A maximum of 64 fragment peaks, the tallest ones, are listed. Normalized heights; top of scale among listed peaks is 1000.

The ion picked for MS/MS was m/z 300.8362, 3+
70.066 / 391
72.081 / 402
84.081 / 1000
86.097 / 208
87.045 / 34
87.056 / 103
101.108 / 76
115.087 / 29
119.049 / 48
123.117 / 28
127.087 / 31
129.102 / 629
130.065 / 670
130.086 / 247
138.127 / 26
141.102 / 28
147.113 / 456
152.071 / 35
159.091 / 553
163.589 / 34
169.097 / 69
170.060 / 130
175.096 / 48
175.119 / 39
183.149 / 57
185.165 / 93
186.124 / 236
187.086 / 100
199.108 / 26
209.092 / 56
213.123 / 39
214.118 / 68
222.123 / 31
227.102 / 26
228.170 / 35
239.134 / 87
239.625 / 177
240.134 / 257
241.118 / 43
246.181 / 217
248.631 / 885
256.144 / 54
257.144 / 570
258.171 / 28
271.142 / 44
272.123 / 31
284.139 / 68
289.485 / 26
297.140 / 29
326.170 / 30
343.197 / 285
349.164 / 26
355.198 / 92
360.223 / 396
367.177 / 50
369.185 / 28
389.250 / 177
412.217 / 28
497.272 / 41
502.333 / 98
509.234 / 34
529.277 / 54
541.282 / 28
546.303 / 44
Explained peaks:
147.113: y1 +K
246.181: y2 +V
360.223: y3 +N
546.303: y4 +W
355.198: b3 +KEP
541.282: b4 +W
271.142: b4²⁺
129.102: y1-H2O
130.086: y1-NH3
228.170: y2-H2O
343.197: y3-NH3
529.277: y4-NH3
240.134: b2-H2O
241.118: b2-NH3
169.097: b3-H2O²⁺
369.185: b6-NH3²⁺
101.108: a1
70.066: imm. P
72.081: imm. V
84.081: imm. K-NH3
87.056: imm. N
159.091: imm. W
Suggested sequence: KEPWNVK (98%)
Theoretical neutral mass: 899.4865 Da | Precursor mass error: +0.3 ppm | Matched intensity: 54% | Bonds covered: 4 of 6 | Observed mass: 899.487 Da

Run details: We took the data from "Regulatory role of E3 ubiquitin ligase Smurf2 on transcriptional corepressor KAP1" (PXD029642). The sample is from Homo sapiens. Peptides were generated by digestion with trypsin. Mass spectrometer Q Exactive, fragmentation HCD.